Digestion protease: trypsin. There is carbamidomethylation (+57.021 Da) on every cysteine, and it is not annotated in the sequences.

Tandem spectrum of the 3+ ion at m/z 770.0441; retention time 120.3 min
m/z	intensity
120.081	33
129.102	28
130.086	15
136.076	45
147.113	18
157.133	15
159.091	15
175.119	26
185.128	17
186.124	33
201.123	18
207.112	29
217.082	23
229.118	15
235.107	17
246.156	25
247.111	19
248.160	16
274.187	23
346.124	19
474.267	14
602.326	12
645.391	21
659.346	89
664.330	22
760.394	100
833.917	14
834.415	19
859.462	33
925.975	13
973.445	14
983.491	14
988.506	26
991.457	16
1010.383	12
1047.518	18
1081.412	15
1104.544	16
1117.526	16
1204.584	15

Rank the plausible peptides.
ALLGGM(+15.99)M(+15.99)SPTISEEVTGQAEVR (prob. 0.99)

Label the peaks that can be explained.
[(175.119, "y1"), (274.187, "y2"), (474.267, "y4"), (602.326, "y5"), (659.346, "y6"), (760.394, "y7"), (859.462, "y8"), (988.506, "y9"), (1204.584, "y11"), (185.128, "b2"), (991.457, "b10"), (1104.544, "b11"), (973.445, "b10-18"), (157.133, "a2"), (201.123, "int. IS"), (217.082, "int. SE"), (229.118, "int. EV"), (346.124, "int. SEE")]

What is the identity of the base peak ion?
The ion y7 accounts for m/z 760.394: the last 7 residues (TGQAEVR), charge 1+.

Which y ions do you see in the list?
y1, y2, y4, y5, y6, y7, y8, y9 and y11.

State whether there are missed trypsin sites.
There are none.